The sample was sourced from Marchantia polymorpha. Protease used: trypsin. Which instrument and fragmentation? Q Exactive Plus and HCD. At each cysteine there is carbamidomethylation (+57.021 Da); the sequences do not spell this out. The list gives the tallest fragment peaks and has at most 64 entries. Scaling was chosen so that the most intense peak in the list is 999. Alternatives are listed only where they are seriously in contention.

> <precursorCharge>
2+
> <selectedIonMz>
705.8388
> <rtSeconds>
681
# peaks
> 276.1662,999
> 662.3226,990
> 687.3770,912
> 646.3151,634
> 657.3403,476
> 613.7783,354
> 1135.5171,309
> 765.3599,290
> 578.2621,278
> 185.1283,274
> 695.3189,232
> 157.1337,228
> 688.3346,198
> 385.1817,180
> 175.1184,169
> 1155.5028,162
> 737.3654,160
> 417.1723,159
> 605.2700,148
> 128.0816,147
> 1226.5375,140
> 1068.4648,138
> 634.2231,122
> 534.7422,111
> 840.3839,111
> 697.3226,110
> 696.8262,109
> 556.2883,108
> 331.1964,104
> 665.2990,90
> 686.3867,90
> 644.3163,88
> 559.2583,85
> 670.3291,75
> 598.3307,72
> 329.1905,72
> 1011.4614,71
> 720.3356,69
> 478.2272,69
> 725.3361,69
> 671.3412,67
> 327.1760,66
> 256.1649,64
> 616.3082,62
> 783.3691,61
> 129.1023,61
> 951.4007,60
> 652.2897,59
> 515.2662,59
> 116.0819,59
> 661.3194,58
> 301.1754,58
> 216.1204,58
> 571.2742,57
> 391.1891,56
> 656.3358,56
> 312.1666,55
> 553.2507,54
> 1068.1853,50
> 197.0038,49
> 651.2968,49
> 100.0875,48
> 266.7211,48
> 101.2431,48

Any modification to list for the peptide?
No modification to report.

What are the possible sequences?
* ALASGGNGHPASDTR (confidence 99%)

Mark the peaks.
276.1662 [y2], 646.3151 [y6], 613.7783 [y13++], 1135.5171 [b13], 765.3599 [b9], 578.2621 [y12++], 185.1283 [b2], 157.1337 [a2], 175.1184 [y1], 1155.5028 [y12], 737.3654 [a9], 605.2700 [y13-NH3++], 1226.5375 [y13], 1068.4648 [y11], 534.7422 [y11++], 840.3839 [y8], 697.3226 [prec-NH3++], 696.8262 [prec-H2O++], 559.2583 [b13-H2O++], 670.3291 [y14++], 1011.4614 [y10], 478.2272 [y4], 256.1649 [b3], 783.3691 [y7], 661.3194 [y14-H2O++], 571.2742 [b7], 391.1891 [y3]

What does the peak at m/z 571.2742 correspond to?
Ion b7 is the peak at m/z 571.2742: the first 7 residues (ALASGGN), charge 1+.